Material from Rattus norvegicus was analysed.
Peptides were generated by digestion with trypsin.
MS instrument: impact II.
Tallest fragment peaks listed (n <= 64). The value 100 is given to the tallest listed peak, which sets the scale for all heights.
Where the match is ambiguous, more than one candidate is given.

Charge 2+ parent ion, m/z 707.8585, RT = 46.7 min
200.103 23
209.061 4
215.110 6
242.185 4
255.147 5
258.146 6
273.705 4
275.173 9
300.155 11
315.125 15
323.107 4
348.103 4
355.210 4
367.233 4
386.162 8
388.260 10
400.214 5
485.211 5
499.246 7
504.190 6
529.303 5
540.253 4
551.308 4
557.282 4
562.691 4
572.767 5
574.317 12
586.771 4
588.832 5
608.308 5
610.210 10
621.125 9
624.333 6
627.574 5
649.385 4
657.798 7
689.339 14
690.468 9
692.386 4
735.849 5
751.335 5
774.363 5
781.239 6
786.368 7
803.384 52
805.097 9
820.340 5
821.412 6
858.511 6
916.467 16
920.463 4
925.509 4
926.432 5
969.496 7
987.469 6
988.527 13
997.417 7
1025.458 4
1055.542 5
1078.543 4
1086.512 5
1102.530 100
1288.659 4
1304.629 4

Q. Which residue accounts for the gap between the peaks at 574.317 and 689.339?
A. That is a gap of 115.022, so it matches aspartate (D) (residue mass 115.027).

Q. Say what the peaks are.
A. y2 (275.173) | y3 (388.260) | y5 (574.317) | y6 (689.339) | y7 (803.384) | y8 (916.467) | y10 (1102.530) | y11^2 (608.308) | b3 (200.103) | b6 (499.246) | y2-17 (258.146) | y5-17 (557.282) | y7-17 (786.368) | y9-18 (969.496) | internal AID (300.155)

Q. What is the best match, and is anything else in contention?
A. GAAIDALNDGELQK 0.99